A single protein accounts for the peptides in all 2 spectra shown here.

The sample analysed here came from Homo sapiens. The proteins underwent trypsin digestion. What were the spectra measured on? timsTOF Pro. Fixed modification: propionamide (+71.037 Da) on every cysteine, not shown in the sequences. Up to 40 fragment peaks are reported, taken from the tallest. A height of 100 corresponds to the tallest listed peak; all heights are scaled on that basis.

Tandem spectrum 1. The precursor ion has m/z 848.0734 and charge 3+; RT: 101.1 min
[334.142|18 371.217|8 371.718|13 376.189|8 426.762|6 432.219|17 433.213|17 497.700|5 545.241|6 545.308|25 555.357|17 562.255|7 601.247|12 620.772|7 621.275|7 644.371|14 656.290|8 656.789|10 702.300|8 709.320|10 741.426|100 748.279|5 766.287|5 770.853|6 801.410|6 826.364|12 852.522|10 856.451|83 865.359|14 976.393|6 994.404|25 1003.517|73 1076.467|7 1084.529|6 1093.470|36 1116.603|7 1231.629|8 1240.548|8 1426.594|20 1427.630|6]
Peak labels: 741.426 y6+, 856.451 y7+, 1003.517 y8+, 1093.470 b10+, 994.404 b9+, 545.308 y4+, 1426.594 b13+, 334.142 internal FAD, 432.219 y3+, 865.359 b8+, 644.371 y5+, 601.247 b6+, 1240.548 b11+, 371.217 y6++, 702.300 b7+, 1231.629 y10+, 376.189 internal EVF, 1116.603 y9+, 976.393 b9-H2O+
ID: VAGDEETYEVFADLFDPVIQER
Certainty: 0.99
Other possibilities: none found

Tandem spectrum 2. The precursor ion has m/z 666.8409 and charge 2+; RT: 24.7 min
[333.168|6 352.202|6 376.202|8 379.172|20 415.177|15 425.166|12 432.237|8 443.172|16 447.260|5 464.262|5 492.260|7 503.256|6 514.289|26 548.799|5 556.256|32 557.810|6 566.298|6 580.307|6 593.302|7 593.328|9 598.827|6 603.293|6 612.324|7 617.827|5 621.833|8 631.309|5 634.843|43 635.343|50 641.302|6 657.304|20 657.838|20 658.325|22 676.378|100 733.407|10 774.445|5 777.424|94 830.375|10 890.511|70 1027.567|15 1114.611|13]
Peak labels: 676.378 y6+, 777.424 y7+, 890.511 y8+, 635.343 prec-CH4SO++ M+1, 634.843 prec-CH4SO++, 556.256 b5+, 514.289 y9++, 658.325 prec-NH3++, 657.304 b6+, 379.172 b4-CH4SO+, 657.838 prec-H2O++, 443.172 b4+, 1027.567 y9+, 415.177 a4+, 1114.611 y10+, 425.166 b4-H2O+, 593.328 y11++, 593.302 b6-CH4SO+, 492.260 b5-CH4SO+, 557.810 y10++, 548.799 y10-H2O++
ID: M[Oxidation]ASHLTPAVYAR
Certainty: 0.99
Other possibilities: none found

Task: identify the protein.
Creatine kinase U-type, mitochondrial (CKMT1A, P12532).

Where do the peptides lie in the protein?
MASHLTPAVYAR (63-74), VAGDEETYEVFADLFDPVIQER (108-129).

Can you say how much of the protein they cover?
Coverage = 34/417 residues = 8%.